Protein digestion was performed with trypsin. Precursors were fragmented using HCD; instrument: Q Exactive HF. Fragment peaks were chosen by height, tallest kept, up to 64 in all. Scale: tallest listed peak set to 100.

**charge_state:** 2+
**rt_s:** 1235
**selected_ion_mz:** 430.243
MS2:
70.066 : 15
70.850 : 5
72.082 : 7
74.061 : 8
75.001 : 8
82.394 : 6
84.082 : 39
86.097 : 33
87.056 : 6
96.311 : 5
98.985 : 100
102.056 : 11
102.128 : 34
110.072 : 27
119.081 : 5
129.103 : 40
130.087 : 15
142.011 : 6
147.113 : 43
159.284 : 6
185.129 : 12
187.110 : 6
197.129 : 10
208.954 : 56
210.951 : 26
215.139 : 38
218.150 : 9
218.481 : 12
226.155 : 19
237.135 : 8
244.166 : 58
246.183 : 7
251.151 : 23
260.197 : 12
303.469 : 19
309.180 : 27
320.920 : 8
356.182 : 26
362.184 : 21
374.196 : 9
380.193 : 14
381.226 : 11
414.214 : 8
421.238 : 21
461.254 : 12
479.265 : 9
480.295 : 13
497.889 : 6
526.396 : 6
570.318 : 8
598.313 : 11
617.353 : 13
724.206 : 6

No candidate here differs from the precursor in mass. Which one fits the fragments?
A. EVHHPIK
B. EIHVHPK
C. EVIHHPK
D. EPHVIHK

Candidate B.

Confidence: near certain
Ions assigned:
147.11: y1
244.17: y2
381.23: y3
480.30: y4
617.35: y5
309.18: y5(2+)
380.19: b3
479.27: b4
129.10: y1-18
130.09: y1-17
226.16: y2-18
362.18: b3-18
461.25: b4-18
598.31: b5-18
102.06: a1
215.14: a2
421.24: precursor-18(2+)
237.14: internal-HV
251.15: internal-IH
374.20: internal-HVH
70.07: immonium P
72.08: immonium V
84.08: immonium K-17
86.10: immonium L/I
110.07: immonium H